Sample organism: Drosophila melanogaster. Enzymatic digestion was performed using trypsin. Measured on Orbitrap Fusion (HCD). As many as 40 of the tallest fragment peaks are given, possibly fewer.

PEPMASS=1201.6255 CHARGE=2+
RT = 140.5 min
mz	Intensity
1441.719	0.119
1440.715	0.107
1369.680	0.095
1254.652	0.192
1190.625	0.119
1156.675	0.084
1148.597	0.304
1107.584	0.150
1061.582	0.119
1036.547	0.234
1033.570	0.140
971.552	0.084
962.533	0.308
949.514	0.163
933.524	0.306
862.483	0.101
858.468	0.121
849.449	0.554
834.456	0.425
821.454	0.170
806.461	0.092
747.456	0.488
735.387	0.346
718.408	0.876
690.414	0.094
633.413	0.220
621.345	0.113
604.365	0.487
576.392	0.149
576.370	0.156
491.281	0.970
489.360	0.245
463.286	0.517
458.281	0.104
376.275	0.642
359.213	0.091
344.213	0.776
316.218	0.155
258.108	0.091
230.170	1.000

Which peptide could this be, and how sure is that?
(tmt)-NFINMLADFASSDNGSLK(tmt)
How sure: high, 99%

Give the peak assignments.
376.275: y1, 489.360: y2, 576.392: y3, 633.413: y4, 747.456: y5, 862.483: y6, 949.514: y7, 1036.547: y8, 1107.584: y9, 1254.652: y10, 1369.680: y11, 1440.715: y12, 344.213: b1, 491.281: b2, 604.365: b3, 718.408: b4, 849.449: b5, 962.533: b6, 1033.570: b7, 1148.597: b8, 316.218: a1, 463.286: a2, 576.370: a3, 690.414: a4, 821.454: a5, 230.170: cleaved tag, 1441.719: y12 M+1